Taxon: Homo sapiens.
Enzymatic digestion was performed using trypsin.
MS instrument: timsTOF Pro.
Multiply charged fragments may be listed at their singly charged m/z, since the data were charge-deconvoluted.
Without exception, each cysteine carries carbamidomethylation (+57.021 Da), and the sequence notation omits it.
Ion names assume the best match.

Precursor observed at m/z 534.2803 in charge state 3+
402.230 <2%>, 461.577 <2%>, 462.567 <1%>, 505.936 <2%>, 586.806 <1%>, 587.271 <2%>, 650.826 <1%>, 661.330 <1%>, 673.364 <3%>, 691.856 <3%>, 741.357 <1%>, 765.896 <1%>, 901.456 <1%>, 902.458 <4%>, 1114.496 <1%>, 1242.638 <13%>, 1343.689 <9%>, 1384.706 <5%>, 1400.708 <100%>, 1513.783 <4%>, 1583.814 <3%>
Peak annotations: 1400.71 -> y14, 1242.64 -> y12, 1343.69 -> y13, 1513.78 -> y15, 691.86 -> y14-H2O++, 673.36 -> y7, 901.46 -> y9
Candidate peptides:
1. SIGTANRPMGAGEALR, 90%
Molecular formula: C65H113N23O22S
Calculated mass: 1599.8151 Da
Intensity explained: 82%
Bond coverage: 6 of 15
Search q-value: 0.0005
Source protein: Interleukin enhancer-binding factor 3 (ILF3, Q12906)
Location: 258-273
Taxon: Homo sapiens
Precursor neutral mass: 1599.819 Da